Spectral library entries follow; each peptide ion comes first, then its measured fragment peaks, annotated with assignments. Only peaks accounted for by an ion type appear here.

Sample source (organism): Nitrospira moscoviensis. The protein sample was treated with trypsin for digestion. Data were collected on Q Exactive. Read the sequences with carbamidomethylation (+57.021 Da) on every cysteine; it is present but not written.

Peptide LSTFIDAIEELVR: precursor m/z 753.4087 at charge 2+
944.497 : 1000 <y8> / 120.080 : 577 <Imm-F> /
1057.585 : 557 <y9> / 829.474 : 550 <y7> /
284.159 : 441 <b3-H2O> / 221.128 : 336 <internal TF-CO> /
175.120 : 306 <y1> / 645.352 : 280 <y5> /
233.163 : 257 <internal FI-CO> / 758.433 : 256 <y6> /
249.121 : 215 <internal TF> / 1204.650 : 192 <y10> /
318.142 : 183 <internal STF-H2O> / 183.112 : 168 <b2-H2O> /
431.226 : 163 <b4-H2O> / 516.311 : 147 <y4> /
201.123 : 133 <b2> / 173.127 : 110 <a2> /
387.270 : 108 <y3> / 261.158 : 104 <internal FI> /
376.184 : 93 <internal FID> / 231.112 : 92 <internal TF-H2O> /
336.153 : 79 <internal STF> / 1305.680 : 58 <y11> /
229.118 : 49 <internal ID> / 302.169 : 49 <b3>
Match confidence: confident, 99%

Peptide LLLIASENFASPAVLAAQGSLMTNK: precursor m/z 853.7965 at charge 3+
227.174 : 1000 <b2> / 340.258 : 667 <b3> /
750.378 : 599 <y7> / 949.472 : 522 <y9> /
199.180 : 512 <a2> / 1020.509 : 485 <y10> /
362.202 : 415 <y3> / 493.241 : 406 <y4> /
268.165 : 374 <internal PAV> / 1133.592 : 274 <y11> /
261.155 : 271 <y2> / 861.410 : 242 <y8-NH3> /
411.295 : 233 <internal LLIA> / 878.437 : 212 <y8> /
1141.621 : 207 <b11-H2O> / 256.128 : 176 <internal ASP> /
298.211 : 165 <internal LIA> / 185.128 : 162 <internal IA> /
693.359 : 162 <y6> / 1001.560 : 143 <b9> /
606.327 : 140 <y5> / 1159.629 : 126 <b11> /
453.343 : 118 <b4> / 524.379 : 114 <b5> /
733.357 : 87 <y7-NH3> / 345.176 : 84 <y3-NH3> /
425.348 : 83 <a4> / 213.159 : 75 <internal VL> /
185.091 : 73 <internal SP> / 262.119 : 72 <internal NF> /
355.196 : 72 <internal SPAV> / 200.102 : 72 <internal AQ> /
732.361 : 71 <y7-H2O> / 381.250 : 70 <internal PAVL> /
452.286 : 70 <internal PAVLA> / 860.427 : 67 <y8-H2O> /
244.128 : 65 <y2-NH3> / 327.166 : 63 <internal ASPA> /
1072.599 : 62 <b10>
Match confidence: confident, 99%